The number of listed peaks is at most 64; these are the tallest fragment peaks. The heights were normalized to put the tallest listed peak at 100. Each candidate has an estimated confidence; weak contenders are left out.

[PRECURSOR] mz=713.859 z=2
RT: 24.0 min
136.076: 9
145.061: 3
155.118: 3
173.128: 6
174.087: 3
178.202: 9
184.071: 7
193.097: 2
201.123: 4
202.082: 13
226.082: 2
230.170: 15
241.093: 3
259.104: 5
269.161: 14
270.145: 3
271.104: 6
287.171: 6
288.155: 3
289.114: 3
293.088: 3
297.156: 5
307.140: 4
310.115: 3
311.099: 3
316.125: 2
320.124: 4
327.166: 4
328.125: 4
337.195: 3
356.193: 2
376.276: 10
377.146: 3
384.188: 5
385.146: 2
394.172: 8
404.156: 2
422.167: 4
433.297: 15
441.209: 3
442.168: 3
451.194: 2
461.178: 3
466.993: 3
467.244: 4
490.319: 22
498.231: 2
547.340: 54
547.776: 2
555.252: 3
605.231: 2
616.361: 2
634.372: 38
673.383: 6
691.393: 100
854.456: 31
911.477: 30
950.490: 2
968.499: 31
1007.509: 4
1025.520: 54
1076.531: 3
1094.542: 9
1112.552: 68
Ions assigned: 376.276 -> y1 +K(tmt) | 433.297 -> y2 +G | 490.319 -> y3 +G | 547.340 -> y4 +G | 634.372 -> y5 +S | 691.393 -> y6 +G | 854.456 -> y7 +Y | 911.477 -> y8 +G | 968.499 -> y9 +G | 1025.520 -> y10 +G | 1112.552 -> y11 +S | 202.082 -> b3 +GGS | 616.361 -> y5-H2O | 673.383 -> y6-H2O | 950.490 -> y9-H2O | 1007.509 -> y10-H2O | 1094.542 -> y11-H2O | 547.776 -> y11-H2O++ | 184.071 -> b3-H2O | 297.156 -> b4-H2O | 384.188 -> b5-H2O | 441.209 -> b6-H2O | 498.231 -> b7-H2O | 555.252 -> b8-H2O | 174.087 -> a3 | 145.061 -> int(GS) | 173.128 -> int(SI-CO) | 201.123 -> int(SI) | 259.104 -> int(SGGG) | 270.145 -> int(SIS-H2O) | 288.155 -> int(SIS) | 136.076 -> imm. Y | 230.170 -> whole tag
Candidate peptides:
1) GGSISGGGYGSGGGK(tmt), probability 0.99
PTMs: a TMT 6/10/11-plex tag on K15
Molecular formula: C56[13C]4H96N17[15N]O22
Calculated mass: 1425.7051 Da
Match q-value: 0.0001
Protein's organism: Homo sapiens
Order not fixed by the main ion series: G1-S3

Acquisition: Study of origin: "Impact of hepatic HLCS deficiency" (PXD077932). Species sampled: Mus musculus. Conditions of this sample: run type: fraction series; material: liver; genotype: Hlcs floxed; time: 24 h fasted; tmt mix: eGFP-injected control and iCre-injected Hlcs liver knockout; fraction: 6. Digestion protease: trypsin. Data were collected with HCD fragmentation on Orbitrap Fusion Lumos.